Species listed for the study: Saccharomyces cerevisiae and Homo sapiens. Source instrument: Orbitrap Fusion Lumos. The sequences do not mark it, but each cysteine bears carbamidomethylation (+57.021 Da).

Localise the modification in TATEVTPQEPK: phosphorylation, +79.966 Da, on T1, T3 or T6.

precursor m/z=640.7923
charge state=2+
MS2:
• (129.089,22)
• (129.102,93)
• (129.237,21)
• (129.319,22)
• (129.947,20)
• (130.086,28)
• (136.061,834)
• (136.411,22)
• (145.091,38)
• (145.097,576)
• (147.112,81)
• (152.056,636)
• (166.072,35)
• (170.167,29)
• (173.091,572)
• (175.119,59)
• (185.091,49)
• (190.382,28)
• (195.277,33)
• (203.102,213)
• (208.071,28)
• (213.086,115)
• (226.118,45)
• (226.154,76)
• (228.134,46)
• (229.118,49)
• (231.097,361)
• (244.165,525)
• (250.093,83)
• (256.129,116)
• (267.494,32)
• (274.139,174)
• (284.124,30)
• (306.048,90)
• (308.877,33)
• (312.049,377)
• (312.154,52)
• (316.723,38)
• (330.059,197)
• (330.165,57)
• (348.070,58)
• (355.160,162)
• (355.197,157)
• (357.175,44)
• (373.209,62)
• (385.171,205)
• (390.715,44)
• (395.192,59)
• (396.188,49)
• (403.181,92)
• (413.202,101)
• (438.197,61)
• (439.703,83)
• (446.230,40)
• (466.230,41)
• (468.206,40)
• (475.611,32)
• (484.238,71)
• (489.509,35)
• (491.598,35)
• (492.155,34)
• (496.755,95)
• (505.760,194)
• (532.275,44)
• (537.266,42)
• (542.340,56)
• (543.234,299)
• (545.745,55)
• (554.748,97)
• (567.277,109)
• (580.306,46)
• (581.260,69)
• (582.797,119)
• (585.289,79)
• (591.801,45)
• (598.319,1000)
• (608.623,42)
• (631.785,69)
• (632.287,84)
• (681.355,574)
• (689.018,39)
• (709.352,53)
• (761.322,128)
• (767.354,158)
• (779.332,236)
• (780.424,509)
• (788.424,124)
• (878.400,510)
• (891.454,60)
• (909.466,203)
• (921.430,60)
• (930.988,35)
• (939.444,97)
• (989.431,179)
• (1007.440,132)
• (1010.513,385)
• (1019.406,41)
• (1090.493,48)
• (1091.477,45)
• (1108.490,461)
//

The observation of b3 at 274.139, y6 at 779.332 and y7 at 878.400 is consistent with T6 and inconsistent with T3. The assignment to T6 agrees with b2 at 173.091, y7 at 878.400 and y9 at 1108.490, while the assignment to T1 does not. The site is T6: TATEVT(ph)PQEPK.

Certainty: high, 99%
Fragment assignments:
ion	m/z
y5	598.319
a2	145.097
y6-H3PO4	681.355
b2	173.091
y2	244.165
y7	878.400
y7-H3PO4	780.424
y9	1108.490
y9-H3PO4	1010.513
internal TE	231.097
y6	779.332
internal TE-CO	203.102
b4-H2O	385.171
y8-H3PO4	909.466
y9-H3PO4++	505.760
y8-H2O	989.431
b3	274.139
internal PQE	355.160
y3-H2O	355.197
y8	1007.440
y6-H2O	761.322
b3-H2O	256.129
internal TE-H2O	213.086
b9-H3PO4	939.444
y9++	554.748
y1-H2O	129.102
b4	403.181
precursor-H2O++ 13C	632.287
y7++	439.703
y1	147.112
b6-H3PO4	585.289
y2-H2O	226.154
b5-H2O	484.238
y10-H2O++	581.260
precursor-H2O++	631.785
y3	373.209
internal TEV	330.165
y9-H2O++	545.745
internal TEV-H2O	312.154
internal EV	229.118
y5-H2O	580.306
internal PQ	226.118
precursor-H3PO4++	591.801
y7-H3PO4++	390.715
b9-H2O	1019.406
y1-NH3	130.086